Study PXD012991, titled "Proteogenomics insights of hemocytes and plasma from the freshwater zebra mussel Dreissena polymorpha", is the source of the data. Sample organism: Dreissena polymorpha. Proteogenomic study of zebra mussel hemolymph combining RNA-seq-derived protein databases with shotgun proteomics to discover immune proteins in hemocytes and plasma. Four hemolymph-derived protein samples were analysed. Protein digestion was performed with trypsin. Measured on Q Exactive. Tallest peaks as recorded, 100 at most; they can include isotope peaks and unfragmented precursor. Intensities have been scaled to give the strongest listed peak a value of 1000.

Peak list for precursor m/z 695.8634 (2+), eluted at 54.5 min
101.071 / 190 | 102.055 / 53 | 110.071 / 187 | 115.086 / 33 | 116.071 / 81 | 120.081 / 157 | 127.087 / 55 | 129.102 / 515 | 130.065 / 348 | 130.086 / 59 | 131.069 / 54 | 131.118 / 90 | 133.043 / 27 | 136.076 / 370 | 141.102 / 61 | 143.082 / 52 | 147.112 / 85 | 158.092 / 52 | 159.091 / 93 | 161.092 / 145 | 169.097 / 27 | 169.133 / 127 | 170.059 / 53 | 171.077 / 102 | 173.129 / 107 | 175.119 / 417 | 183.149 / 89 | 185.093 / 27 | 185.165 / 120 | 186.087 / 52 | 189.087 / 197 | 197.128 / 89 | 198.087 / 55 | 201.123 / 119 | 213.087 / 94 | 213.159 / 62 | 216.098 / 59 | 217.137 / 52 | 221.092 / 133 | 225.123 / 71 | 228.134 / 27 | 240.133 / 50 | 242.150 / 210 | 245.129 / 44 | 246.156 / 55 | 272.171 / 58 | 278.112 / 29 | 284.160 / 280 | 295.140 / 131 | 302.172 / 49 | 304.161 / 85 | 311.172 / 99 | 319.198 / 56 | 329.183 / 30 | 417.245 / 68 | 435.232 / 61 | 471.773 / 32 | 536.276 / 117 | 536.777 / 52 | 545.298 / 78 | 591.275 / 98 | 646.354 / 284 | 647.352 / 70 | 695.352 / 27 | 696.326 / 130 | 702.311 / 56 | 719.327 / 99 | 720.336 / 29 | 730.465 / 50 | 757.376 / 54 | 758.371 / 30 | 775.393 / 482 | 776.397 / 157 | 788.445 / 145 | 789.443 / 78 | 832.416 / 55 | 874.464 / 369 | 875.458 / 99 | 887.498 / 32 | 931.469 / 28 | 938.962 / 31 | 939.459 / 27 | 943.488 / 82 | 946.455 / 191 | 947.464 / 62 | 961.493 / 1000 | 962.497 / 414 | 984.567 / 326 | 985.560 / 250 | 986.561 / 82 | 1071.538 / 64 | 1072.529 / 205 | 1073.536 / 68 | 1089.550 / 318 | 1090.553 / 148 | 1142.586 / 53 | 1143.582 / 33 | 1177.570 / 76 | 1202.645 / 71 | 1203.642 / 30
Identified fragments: y1 175.119, y2 304.161, y3 417.245, y5 646.354, y6 775.393, y7 874.464, y8 961.493, y9 1089.550, y10 1202.645, b2 189.087, b3 302.172, y1-NH3 158.092, y6-H2O 757.376, y8-H2O 943.488, y9-H2O 1071.538, y9-NH3 1072.529, y9-H2O++ 536.276, b2-H2O 171.077, b3-H2O 284.160, a2 161.092, internal SL-CO 173.129, internal QS-H2O 198.087, internal SL 201.123, internal QS 216.098, internal LQ 242.150, internal SLQ-H2O 311.172, internal SLQ 329.183, imm(Q) 101.071, imm(E) 102.055, y9-H2O++ iso1 536.777, y5 iso1 647.352, y6 iso1 776.397, y8 iso1 962.497, y9-NH3 iso1 1073.536, y9 iso1 1090.553, y10 iso1 1203.642
Best match: TSLQSVETQLER (prob. 99%)
Mods: none | Chemical formula: C57H99N17O23 | Calculated monoisotopic mass: 1389.7100 Da | Intensity explained: 51% | Bonds covered: 9 of 11 | Source protein: Huntingtin interacting protein 1 (DPMN_011321, A0A9D4N3U3) | Residues: 578-589 | Precursor neutral mass: 1389.712 Da